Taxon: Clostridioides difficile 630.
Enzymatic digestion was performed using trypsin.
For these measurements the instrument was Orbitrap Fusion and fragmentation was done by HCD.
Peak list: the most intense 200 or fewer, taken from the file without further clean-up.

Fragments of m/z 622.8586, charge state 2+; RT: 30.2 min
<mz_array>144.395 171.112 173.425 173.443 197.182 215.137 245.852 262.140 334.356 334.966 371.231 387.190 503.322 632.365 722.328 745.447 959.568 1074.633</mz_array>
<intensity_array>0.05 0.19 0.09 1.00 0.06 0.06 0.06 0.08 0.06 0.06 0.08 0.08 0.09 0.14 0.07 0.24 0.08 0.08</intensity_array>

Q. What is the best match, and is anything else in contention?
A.
1. GIDTLIEKIDK | 0.99

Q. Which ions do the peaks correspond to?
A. 745.447 [y6], 171.112 [b2], 632.365 [y5], 503.322 [y4], 371.231 [int IEK], 959.568 [y8], 387.190 [b4], 262.140 [y2]

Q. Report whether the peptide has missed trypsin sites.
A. 1 left uncut: after K8.

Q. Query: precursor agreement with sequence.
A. Against the calculated m/z of 622.8585, the error is +0.2 ppm.

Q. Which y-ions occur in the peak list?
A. y2, y4, y5, y6 and y8.

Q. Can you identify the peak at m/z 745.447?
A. The identity of the m/z 745.447 peak is y6: the last 6 residues (IEKIDK), charge 1+.